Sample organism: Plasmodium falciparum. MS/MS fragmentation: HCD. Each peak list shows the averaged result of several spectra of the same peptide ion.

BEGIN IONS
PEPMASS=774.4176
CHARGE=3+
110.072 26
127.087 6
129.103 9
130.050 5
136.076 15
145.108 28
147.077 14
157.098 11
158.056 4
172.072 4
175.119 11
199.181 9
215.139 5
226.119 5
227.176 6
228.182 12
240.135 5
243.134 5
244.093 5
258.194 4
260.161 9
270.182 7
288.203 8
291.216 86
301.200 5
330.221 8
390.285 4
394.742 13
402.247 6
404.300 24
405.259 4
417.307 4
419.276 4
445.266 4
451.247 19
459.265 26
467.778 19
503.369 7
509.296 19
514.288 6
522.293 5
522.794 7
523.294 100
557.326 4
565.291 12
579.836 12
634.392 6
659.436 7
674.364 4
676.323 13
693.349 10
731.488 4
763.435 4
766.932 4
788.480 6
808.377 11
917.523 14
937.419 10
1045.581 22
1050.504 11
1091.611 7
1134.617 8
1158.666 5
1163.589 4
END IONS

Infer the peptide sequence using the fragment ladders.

For precursor m/z 774.4176 and charge 3+: neutral mass 2320.231 Da.

Stepping through the y ions from the C-terminus, beginning from water plus a proton (19.018):
y1 291.216: +272.198 = K(+144.10)
y? 451.247: +160.031 = a mass that would fit C + G
y? 565.291: +114.044 = N
y? 693.349: +128.058 = Q
y? 808.377: +115.028 = D
y? 937.419: +129.042 = E
y? 1050.504: +113.085 = L/I
y? 1163.589: +113.085 = L/I
Subtract the last y ion from the whole peptide (MH+): 1157.65 = a gap that this step does not resolve

Reading from the N-terminal end, the b series starts at a proton (1.007):
b1 417.307: +416.300 = K(+144.10) with the terminal +144.10
b3 659.436: +242.129 = a mass that would fit E + L/I
b4 788.480: +129.044 = E
b5 917.523: +129.043 = E
b6 1045.581: +128.058 = Q
b7 1158.666: +113.085 = L/I

These singly charged ions give only part of the sequence: [iTRAQ4plex]-K[iTRAQ4plex][242.129 Da]EEQLLLEDQN[160.031 Da]K[iTRAQ4plex]. L = Leu or Ile.

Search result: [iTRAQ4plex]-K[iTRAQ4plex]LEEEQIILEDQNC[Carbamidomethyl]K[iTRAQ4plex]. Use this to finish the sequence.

Gap 242.129 -> LE (242.127)
Gap 160.031 -> C[Carbamidomethyl] (160.031)
Calculated mass 2320.231 Da; observed 2320.231 Da.

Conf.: 99%
Assignments:
291.216 y1
451.247 y2
565.291 y3
693.349 y4
808.377 y5
937.419 y6
1050.504 y7
1163.589 y8
417.307 b1
659.436 b3
330.221 b3++
788.480 b4
394.742 b4++
917.523 b5
459.265 b5++
1045.581 b6
523.294 b6++
1158.666 b7
579.836 b7++
676.323 y4-NH3
514.288 b6-H2O++
199.181 internal-II-CO
215.139 internal-LE-CO
227.176 internal-II
243.134 internal-LE
244.093 internal-DQ
145.108 tag ion